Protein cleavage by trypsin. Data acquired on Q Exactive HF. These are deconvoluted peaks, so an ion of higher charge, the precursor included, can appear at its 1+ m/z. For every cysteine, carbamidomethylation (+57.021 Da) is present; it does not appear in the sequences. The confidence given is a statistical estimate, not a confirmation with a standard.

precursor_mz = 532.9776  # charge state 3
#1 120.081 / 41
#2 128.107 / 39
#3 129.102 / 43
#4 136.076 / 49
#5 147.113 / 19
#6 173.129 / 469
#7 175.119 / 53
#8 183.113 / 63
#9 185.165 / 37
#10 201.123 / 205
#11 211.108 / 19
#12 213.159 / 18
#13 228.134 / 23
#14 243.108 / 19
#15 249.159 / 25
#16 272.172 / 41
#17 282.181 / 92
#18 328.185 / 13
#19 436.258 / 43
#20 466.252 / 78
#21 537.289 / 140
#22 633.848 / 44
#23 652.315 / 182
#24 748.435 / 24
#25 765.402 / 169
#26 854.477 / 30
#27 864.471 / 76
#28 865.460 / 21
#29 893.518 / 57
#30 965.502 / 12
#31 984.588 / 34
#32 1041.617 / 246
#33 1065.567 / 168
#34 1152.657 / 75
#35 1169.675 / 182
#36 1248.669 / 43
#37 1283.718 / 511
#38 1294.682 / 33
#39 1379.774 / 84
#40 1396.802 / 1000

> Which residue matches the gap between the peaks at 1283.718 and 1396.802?
The gap equals 113.084 and corresponds to leucine or isoleucine (L/I), which has a residue mass of 113.084.

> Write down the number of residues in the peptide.
Its length is 14 residues.

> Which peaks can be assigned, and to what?
175.12 → y1
272.17 → y2
436.26 → y7++
984.59 → y8
1041.62 → y9
1283.72 → y11
1396.80 → y12
748.44 → y13++
201.12 → b2
854.48 → y7-NH3
1152.66 → y10-NH3
633.85 → y11-NH3++
1379.77 → y12-NH3
183.11 → b2-H2O
173.13 → a2
185.17 → int(VL-CO)
213.16 → int(VL)
228.13 → int(LN)
243.11 → int(NQ)

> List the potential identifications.
TVLNQGLTTQLRPR (confident, 99%)

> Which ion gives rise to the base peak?
m/z 1396.802: y12, the last 12 residues (LNQGLTTQLRPR), charge 1+.

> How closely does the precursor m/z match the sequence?
The deviation from the calculated m/z of 532.9775 is +0.1 ppm.

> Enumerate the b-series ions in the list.
b2.